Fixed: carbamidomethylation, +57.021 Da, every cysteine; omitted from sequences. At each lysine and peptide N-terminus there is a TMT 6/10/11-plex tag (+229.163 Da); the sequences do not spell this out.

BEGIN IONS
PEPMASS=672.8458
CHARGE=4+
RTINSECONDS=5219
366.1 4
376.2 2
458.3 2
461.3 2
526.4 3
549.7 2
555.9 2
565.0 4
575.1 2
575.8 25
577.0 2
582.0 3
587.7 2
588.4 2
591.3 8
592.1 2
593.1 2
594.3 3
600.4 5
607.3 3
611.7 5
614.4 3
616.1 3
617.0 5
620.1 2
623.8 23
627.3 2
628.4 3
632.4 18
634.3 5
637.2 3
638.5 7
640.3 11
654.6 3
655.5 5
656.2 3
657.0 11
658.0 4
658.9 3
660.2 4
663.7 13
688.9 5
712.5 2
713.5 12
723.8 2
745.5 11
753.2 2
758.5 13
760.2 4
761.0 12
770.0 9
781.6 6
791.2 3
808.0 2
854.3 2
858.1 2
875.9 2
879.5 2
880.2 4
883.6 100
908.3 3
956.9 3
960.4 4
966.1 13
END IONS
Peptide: AVTSGLPGDTALLLPPS[Phospho]PRPS[Phospho]PR [90%]
Chemical formula: C110[13C]4H193N30[15N]O39P2; Calculated mass: 2687.3652 Da; Error: -4.1 ppm; Explained intensity: 30%; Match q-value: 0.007; Species: Homo sapiens; Observed mass: 2687.354 Da; Order taken from the database: A1-L6, P7-A11, P15-R23
Assigned peaks: [(575.8, "y9++"), (632.4, "y10++"), (688.9, "y11++"), (745.5, "y12++"), (966.1, "y17++"), (758.5, "b6"), (657.0, "b12++"), (713.5, "b13++"), (770.0, "b14++"), (594.3, "y5-H3PO4"), (761.0, "b14-H2O++")]

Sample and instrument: The sample material stems from Homo sapiens. Experimental condition: strain: HEK293T; material: cells; extract: phosphopeptide enrichment (Fe-NTA); fraction: 6. Enzyme: trypsin. Precursors were fragmented using CID; instrument: Orbitrap Fusion Lumos. Expect fragment mass errors of up to 0.5 m/z.